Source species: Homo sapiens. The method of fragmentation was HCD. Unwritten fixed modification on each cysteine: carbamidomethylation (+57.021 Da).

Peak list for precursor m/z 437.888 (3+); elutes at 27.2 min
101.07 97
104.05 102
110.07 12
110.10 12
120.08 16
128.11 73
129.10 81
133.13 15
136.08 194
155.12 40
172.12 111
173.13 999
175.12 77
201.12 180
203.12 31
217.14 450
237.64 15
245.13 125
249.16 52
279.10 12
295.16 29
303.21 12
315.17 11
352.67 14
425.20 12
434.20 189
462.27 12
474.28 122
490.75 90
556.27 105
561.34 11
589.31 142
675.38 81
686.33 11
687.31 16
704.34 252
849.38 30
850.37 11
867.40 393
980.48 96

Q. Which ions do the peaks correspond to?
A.
mz,ion
175.12,y1
303.21,y2
474.28,y4
237.64,y4^2+
589.31,y5
295.16,y5^2+
704.34,y6
352.67,y6^2+
867.40,y7
434.20,y7^2+
980.48,y8
490.75,y8^2+
556.27,y9^2+
201.12,b2
686.33,y6-H2O
687.31,y6-NH3
849.38,y7-H2O
850.37,y7-NH3
425.20,y7-H2O^2+
173.13,a2
217.14,int ML-CO
245.13,int ML
279.10,int YD
104.05,immonium M
136.08,immonium Y

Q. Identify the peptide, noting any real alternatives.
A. TVMLYDDGNKR
Match probability: 99%